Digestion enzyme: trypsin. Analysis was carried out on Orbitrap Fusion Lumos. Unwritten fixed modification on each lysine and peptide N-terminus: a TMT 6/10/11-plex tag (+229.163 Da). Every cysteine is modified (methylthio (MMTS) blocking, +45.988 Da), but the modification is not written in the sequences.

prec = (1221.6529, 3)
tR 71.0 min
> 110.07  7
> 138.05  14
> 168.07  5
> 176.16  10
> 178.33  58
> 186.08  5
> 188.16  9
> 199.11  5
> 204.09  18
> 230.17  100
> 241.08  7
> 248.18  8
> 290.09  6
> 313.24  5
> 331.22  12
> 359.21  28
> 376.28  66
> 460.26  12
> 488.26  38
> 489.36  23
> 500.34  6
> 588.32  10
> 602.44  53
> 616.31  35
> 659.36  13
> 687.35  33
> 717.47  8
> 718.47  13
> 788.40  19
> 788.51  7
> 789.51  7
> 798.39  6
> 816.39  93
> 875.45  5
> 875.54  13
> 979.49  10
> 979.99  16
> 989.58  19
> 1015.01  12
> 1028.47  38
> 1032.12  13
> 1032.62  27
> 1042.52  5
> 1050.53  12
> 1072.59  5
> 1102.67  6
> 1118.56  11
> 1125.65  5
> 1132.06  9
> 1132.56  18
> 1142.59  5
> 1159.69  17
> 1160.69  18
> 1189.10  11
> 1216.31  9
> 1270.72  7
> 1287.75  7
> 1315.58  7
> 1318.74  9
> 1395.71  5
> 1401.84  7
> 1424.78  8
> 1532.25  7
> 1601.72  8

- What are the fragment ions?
  y1 376.28; y2 489.36; y3 602.44; y4 717.47; y5 788.51; y6 875.54; y7 989.58; y8 1102.67; y9 1159.69; y10 1287.75; y15^2 1032.12; b1 359.21; b2 488.26; b3 616.31; b4 687.35; b5 816.39; b7 1028.47; b10 1315.58; b14^2 979.49; b15^2 1015.01; b16^2 1050.53; b17^2 1132.06; y10-NH3 1270.72; b5-H2O 798.39; a1 331.22; a2 460.26; a3 588.32; a4 659.36; a5 788.40; internal KAA 500.34; tag ion 230.17; b14^2 13C 979.99; y15^2 13C 1032.62; b17^2 13C 1132.56; y9 13C 1160.69

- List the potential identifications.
  1. EEQAEPDGTEVADKAAYLQGLNSADLLK: 99%

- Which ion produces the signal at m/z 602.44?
  At m/z 602.44 the ion is y3, which denotes the last 3 residues (LLK), charge 1+.